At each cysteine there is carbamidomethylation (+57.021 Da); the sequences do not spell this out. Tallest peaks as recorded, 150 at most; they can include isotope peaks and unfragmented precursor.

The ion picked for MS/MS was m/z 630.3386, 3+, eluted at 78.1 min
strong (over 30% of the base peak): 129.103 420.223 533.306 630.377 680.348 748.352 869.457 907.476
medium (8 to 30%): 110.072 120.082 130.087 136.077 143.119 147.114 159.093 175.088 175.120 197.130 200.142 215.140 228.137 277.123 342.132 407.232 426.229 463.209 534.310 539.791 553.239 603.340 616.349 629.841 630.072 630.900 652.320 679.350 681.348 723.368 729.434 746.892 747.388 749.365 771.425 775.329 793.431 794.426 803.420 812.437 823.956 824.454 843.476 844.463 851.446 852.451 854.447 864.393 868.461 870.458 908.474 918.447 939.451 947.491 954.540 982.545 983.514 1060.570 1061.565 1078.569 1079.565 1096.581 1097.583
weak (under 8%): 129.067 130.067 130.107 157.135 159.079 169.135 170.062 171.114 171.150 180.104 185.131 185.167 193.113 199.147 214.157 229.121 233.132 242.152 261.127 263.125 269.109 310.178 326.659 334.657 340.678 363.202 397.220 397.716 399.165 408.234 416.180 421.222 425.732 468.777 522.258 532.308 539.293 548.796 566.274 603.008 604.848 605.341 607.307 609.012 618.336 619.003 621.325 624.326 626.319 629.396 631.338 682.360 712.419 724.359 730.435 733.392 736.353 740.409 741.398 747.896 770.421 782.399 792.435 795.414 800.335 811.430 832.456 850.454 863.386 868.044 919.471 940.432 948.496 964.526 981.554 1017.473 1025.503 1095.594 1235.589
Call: Q[Deamidated]ISRPSAAGINLM[Oxidation]IGSTR
Match confidence: 0.85
From protein: ATP-dependent RNA helicase A (DHX9, Q08211)
Position in protein: 1137-1154
Precursor neutral mass: 1887.994 Da
Residues the ladder does not order: Q1-I2, S3-A7, S16-T17
Assignments:
| m/z | ion |
|---|---|
| 175.120 | y1 |
| 215.140 | a2 |
| 242.152 | int AGI |
| 340.678 | y6^2+ |
| 363.202 | y3 |
| 397.220 | y7^2+ |
| 397.716 | b8-H2O^2+ |
| 420.223 | y4 |
| 421.222 | y4 isotope |
| 426.229 | b9-H2O^2+ |
| 533.306 | y5 |
| 534.310 | y5 isotope |
| 539.293 | y10^2+ |
| 539.791 | b11-H2O^2+ |
| 548.796 | b11^2+ |
| 605.341 | b12^2+ |
| 609.012 | prec-CH4SO^3+ |
| 616.349 | y6-CH4SO |
| 624.326 | prec-H2O^3+ |
| 680.348 | y6 |
| 681.348 | y6 isotope |
| 724.359 | b7-NH3 |
| 729.434 | y7-CH4SO |
| 730.435 | y7-CH4SO isotope |
| 741.398 | b7 |
| 771.425 | y15-H2O^2+ |
| 793.431 | y7 |
| 795.414 | b8-NH3 |
| 812.437 | b8 |
| 823.956 | y16^2+ |
| 824.454 | y16^2+ isotope |
| 843.476 | y8-CH4SO |
| 851.446 | b9-H2O |
| 852.451 | b9-H2O isotope |
| 869.457 | b9 |
| 870.458 | b9 isotope |
| 907.476 | y8 |
| 908.474 | y8 isotope |
| 954.540 | a10 |
| 964.526 | b10-H2O |
| 982.545 | b10 |
| 1060.570 | y10-NH3 |
| 1061.565 | y10-NH3 isotope |
| 1078.569 | b11-H2O |
| 1079.565 | b11-H2O isotope |
| 1096.581 | b11 |
| 1097.583 | b11 isotope |

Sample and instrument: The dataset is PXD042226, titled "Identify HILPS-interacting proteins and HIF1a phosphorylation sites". organism=Homo sapiens. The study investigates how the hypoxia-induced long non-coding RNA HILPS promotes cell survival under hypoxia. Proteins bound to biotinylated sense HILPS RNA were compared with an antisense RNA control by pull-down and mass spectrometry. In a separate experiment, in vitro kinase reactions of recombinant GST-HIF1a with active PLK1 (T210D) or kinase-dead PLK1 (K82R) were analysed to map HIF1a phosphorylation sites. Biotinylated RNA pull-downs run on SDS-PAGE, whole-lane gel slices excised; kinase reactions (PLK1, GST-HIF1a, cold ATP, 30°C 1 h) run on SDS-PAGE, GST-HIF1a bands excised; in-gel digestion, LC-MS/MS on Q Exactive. Recorded for this sample: material: RNA pull-down eluate; treatment: bait: biotinylated sense HILPS RNA. The protein sample was treated with trypsin for digestion. Spectra were recorded on Q Exactive using HCD fragmentation.